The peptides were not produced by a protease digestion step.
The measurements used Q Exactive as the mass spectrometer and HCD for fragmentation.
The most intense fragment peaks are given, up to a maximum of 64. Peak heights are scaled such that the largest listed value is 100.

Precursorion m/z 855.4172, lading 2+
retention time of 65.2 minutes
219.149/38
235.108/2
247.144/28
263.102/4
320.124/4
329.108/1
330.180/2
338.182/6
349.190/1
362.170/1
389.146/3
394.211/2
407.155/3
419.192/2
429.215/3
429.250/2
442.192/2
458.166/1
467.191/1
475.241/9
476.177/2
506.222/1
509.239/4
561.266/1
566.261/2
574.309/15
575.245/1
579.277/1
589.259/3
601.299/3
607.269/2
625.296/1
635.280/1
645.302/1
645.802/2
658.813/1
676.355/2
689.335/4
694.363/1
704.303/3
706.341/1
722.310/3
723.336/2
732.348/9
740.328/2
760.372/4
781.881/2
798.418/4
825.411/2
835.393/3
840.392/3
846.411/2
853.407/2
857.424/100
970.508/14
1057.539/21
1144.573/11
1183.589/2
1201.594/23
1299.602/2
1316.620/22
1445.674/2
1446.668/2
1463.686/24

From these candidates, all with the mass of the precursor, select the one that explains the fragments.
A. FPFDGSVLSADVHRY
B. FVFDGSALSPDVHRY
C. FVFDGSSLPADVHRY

(C)

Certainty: high, 99%
Ions assigned: 338.182 [y2] | 475.241 [y3] | 574.309 [y4] | 689.335 [y5] | 760.372 [y6] | 857.424 [y7] | 429.215 [y7^2] | 970.508 [y8] | 1057.539 [y9] | 1144.573 [y10] | 1201.594 [y11] | 601.299 [y11^2] | 1316.620 [y12] | 658.813 [y12^2] | 1463.686 [y13] | 732.348 [y13^2] | 781.881 [y14^2] | 247.144 [b2] | 394.211 [b3] | 509.239 [b4] | 566.261 [b5] | 740.328 [b7] | 853.407 [b8] | 840.392 [y7-17] | 1183.589 [y11-18] | 1299.602 [y12-17] | 1445.674 [y13-18] | 1446.668 [y13-17] | 723.336 [y13-18^2] | 635.280 [b6-18] | 722.310 [b7-18] | 835.393 [b8-18] | 219.149 [a2] | 825.411 [a8] | 846.411 [precursor-18^2] | 235.108 [internal-FD-28] | 263.102 [internal-FD] | 320.124 [internal-FDG] | 362.170 [internal-VFD] | 407.155 [internal-FDGS] | 419.192 [internal-VFDG] | 676.355 [internal-PADVHR]